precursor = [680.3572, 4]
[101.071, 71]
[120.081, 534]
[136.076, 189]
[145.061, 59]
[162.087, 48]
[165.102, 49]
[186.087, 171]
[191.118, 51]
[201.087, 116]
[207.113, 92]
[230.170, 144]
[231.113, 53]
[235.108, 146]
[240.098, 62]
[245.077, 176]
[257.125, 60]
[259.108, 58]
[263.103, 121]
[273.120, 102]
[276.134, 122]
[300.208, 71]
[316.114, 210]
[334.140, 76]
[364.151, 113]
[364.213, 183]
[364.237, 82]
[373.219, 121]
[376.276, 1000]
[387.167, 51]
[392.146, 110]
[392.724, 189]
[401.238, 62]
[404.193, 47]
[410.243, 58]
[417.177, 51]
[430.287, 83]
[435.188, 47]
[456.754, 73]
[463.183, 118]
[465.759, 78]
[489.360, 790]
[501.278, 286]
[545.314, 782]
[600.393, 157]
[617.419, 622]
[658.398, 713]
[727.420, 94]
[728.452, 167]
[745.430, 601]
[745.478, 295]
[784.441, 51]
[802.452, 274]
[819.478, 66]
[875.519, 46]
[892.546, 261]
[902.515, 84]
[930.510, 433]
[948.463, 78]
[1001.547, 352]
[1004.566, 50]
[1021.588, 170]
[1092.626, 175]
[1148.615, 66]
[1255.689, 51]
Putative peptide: [+229.1629]-SLDLSGQAFDEAYAEFQQLK[+229.1629]
Confidence: near certain
Molecular formula: C117[13C]8H190N26[15N]2O39 | Theoretical neutral mass: 2717.3954 Da | Precursor error: +1.6 ppm | Bond coverage: 16 of 19 | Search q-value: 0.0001 | Protein: Myomesin 2 (Myom2, Q14BI5) | Residues: 1315-1334 | Species: Mus musculus | Order not shown by the fragments: S1-L2, D10-A12
Peak labels: Imm-Q at 101.071; Imm-F at 120.081; Imm-Y at 136.076; int(SG) at 145.061; int(GQ) at 186.087; int(EA) at 201.087; int(AY-CO) at 207.113; cleaved tag at 230.170; int(AY) at 235.108; int(DE) at 245.077; int(QQ) at 257.125; int(FD) at 263.103; int(SGQ) at 273.120; int(FQ) at 276.134; int(DEA) at 316.114; int(AFD) at 334.140; int(EAY) at 364.151; y1 at 376.276; int(FDE) at 392.146; int(FQQ) at 404.193; b2 at 430.287; int(EAYA) at 435.188; int(AFDE) at 463.183; y2 at 489.360; b3 at 545.314; y3-NH3 at 600.393; y3 at 617.419; b4 at 658.398; b5-H2O at 727.420; y4-NH3 at 728.452; b5 at 745.430; y4 at 745.478; b6-H2O at 784.441; b6 at 802.452; y5-NH3 at 875.519; y5 at 892.546; a7 at 902.515; b7 at 930.510; b8 at 1001.547; y6-NH3 at 1004.566; y6 at 1021.588; y7 at 1092.626; b9 at 1148.615; y8 at 1255.689

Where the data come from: The sample comes from Mus musculus. The sample: strain: C57BL/6J; material: quadriceps muscle; extract: TiO2 phosphopeptide enrichment (acetyl-lysine flow-through); sex: male; mixed groups: young, aged, aged + Corylin, pooled reference. enzyme=trypsin. The instrument in this experiment was Orbitrap Fusion Lumos.